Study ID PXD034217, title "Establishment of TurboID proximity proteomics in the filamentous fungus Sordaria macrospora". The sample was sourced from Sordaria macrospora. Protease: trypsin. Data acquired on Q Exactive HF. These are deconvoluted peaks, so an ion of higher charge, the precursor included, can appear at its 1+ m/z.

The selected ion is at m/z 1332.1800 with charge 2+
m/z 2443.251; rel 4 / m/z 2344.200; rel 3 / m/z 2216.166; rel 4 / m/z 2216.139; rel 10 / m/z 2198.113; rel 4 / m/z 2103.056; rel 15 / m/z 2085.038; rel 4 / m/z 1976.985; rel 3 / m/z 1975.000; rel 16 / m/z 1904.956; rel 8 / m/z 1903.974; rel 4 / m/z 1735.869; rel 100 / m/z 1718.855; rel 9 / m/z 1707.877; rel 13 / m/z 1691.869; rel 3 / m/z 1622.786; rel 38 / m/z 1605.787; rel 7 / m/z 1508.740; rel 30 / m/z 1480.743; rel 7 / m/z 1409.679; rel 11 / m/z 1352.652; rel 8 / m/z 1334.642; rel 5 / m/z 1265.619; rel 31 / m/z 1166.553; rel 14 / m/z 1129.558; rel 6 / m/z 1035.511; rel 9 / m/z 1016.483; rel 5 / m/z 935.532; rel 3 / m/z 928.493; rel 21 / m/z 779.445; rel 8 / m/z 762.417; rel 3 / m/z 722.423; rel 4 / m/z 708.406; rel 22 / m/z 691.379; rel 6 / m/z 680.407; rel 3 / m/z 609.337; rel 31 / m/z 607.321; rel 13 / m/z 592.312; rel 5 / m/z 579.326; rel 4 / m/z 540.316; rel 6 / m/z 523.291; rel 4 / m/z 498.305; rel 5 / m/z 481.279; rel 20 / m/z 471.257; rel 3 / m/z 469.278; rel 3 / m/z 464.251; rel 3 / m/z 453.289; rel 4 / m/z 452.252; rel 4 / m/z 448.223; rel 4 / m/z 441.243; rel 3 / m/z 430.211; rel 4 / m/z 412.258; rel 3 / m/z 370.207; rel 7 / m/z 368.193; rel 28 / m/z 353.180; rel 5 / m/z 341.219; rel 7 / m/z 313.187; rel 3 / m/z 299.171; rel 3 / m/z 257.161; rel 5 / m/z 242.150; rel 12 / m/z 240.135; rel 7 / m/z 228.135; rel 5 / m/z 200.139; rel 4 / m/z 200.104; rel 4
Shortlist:
1. LQVEHPTTEMVSGVNLPAAQLQVAM (0.99)
Formula: C115H191N31O37S2; Mass error: -0.2 ppm; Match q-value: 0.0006; From protein: Biotin carboxylase (SMACR_09567, A0A8S8ZG96); Protein positions: 376-400; Precursor neutral mass: 2662.345 Da; Termini: one end was not made by the enzyme
Peak labels:
m/z 2443.251; rel 4; ion b23 / m/z 2344.200; rel 3; ion b22 / m/z 2216.166; rel 4; ion n/a / m/z 2216.139; rel 10; ion b21 / m/z 2198.113; rel 4; ion b21-H2O / m/z 2103.056; rel 15; ion b20 / m/z 2085.038; rel 4; ion b20-H2O / m/z 1976.985; rel 3; ion n/a / m/z 1975.000; rel 16; ion b19 / m/z 1904.956; rel 8; ion n/a / m/z 1903.974; rel 4; ion b18 / m/z 1735.869; rel 100; ion b16 / m/z 1718.855; rel 9; ion b16-NH3 / m/z 1707.877; rel 13; ion a16 / m/z 1691.869; rel 3; ion n/a / m/z 1622.786; rel 38; ion b15 / m/z 1605.787; rel 7; ion n/a / m/z 1508.740; rel 30; ion b14 / m/z 1480.743; rel 7; ion a14 / m/z 1409.679; rel 11; ion b13 / m/z 1352.652; rel 8; ion b12 / m/z 1334.642; rel 5; ion b12-H2O / m/z 1265.619; rel 31; ion b11 / m/z 1166.553; rel 14; ion b10 / m/z 1129.558; rel 6; ion n/a / m/z 1035.511; rel 9; ion b9 / m/z 1016.483; rel 5; ion n/a / m/z 935.532; rel 3; ion n/a / m/z 928.493; rel 21; ion y9 / m/z 779.445; rel 8; ion n/a / m/z 762.417; rel 3; ion n/a / m/z 722.423; rel 4; ion n/a / m/z 708.406; rel 22; ion n/a / m/z 691.379; rel 6; ion n/a / m/z 680.407; rel 3; ion n/a / m/z 609.337; rel 31; ion int PAAQLQ / m/z 607.321; rel 13; ion b5 / m/z 592.312; rel 5; ion n/a / m/z 579.326; rel 4; ion a5 / m/z 540.316; rel 6; ion n/a / m/z 523.291; rel 4; ion n/a / m/z 498.305; rel 5; ion n/a / m/z 481.279; rel 20; ion int PAAQL / m/z 471.257; rel 3; ion n/a / m/z 469.278; rel 3; ion int QLQV / m/z 464.251; rel 3; ion n/a / m/z 453.289; rel 4; ion n/a / m/z 452.252; rel 4; ion b4-H2O / m/z 448.223; rel 4; ion y4 / m/z 441.243; rel 3; ion int AQLQ / m/z 430.211; rel 4; ion y4-H2O / m/z 412.258; rel 3; ion int LQVA / m/z 370.207; rel 7; ion int QLQ / m/z 368.193; rel 28; ion int PAAQ / m/z 353.180; rel 5; ion n/a / m/z 341.219; rel 7; ion b3 / m/z 313.187; rel 3; ion int AQL / m/z 299.171; rel 3; ion int QVA / m/z 257.161; rel 5; ion n/a / m/z 242.150; rel 12; ion b2 / m/z 240.135; rel 7; ion int PAA / m/z 228.135; rel 5; ion int QV / m/z 200.139; rel 4; ion int QV-CO / m/z 200.104; rel 4; ion int AQ